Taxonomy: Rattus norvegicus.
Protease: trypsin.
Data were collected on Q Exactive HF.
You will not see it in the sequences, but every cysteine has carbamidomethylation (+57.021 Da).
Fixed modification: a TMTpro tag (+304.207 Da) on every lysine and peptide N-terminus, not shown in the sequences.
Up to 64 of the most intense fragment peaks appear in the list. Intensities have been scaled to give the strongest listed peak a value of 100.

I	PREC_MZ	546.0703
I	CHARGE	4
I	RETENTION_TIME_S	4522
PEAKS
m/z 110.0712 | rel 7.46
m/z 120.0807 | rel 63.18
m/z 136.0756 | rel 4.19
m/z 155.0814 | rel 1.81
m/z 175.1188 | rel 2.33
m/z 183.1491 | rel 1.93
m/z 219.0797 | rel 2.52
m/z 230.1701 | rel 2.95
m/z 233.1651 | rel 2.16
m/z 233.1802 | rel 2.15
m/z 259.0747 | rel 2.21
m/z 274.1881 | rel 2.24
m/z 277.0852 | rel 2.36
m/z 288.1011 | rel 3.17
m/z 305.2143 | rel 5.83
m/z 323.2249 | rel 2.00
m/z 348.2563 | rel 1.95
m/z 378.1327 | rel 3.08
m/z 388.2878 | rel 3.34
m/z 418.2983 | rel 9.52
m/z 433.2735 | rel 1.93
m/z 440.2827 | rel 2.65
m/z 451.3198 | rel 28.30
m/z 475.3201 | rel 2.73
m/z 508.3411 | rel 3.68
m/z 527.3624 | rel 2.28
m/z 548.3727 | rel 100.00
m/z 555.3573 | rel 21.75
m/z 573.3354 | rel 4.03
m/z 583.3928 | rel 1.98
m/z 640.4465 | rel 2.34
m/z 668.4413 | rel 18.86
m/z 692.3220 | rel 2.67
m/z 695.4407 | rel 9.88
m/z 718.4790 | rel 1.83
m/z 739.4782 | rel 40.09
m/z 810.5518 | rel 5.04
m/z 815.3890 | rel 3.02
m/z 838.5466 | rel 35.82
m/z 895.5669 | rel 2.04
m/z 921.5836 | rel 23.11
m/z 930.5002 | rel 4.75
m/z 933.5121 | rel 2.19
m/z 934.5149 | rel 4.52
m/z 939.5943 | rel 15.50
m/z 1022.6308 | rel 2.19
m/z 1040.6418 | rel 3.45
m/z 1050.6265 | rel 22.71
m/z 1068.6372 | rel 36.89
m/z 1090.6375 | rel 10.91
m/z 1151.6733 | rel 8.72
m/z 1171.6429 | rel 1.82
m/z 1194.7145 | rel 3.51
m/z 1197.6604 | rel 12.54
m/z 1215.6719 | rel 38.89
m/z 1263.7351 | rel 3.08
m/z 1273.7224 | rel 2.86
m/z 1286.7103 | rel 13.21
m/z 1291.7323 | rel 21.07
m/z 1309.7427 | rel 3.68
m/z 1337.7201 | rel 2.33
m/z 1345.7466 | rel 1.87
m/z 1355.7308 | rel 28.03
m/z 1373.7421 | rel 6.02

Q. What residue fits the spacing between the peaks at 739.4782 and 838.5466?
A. Subtraction gives 99.0684, which matches the residue mass of valine (V) (99.0684).

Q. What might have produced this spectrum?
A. IHLAVTEM(ox)ASLFPK (high)

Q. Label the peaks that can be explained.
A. y1 +K (451.3198), y2 +P (548.3727), y3 +F (695.4407), b1 +I (418.2983), b2 +H (555.3573), b3 +L (668.4413), b4 +A (739.4782), b5 +V (838.5466), b6 +T (939.5943), b7 +E (1068.6372), b8 +M(ox) (1215.6719), b9 +A (1286.7103), b10 +S (1373.7421), b6-H2O (921.5836), b7-H2O (1050.6265), b8-CH4SO (1151.6733), b8-H2O (1197.6604), b10-CH4SO (1309.7427), b10-H2O (1355.7308), a2 (527.3624), a3 (640.4465), a5 (810.5518), a7 (1040.6418), a10 (1345.7466), int(M(ox)A) (219.0797), int(EM(ox)-H2O) (259.0747), int(EM(ox)) (277.0852), int(TEM(ox)) (378.1327), immonium H (110.0712), immonium F (120.0807), whole tag (305.2143)

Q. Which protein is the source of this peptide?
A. ARF GTPase-activating protein GIT1 (Git1, Q9Z272), residues 687 to 700.

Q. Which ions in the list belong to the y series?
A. y1, y2 and y3.

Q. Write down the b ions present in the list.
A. b1, b2, b3, b4, b5, b6, b7, b8, b9 and b10.

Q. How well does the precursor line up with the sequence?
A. The theoretical m/z is 546.0704, which gives an error of -0.2 ppm.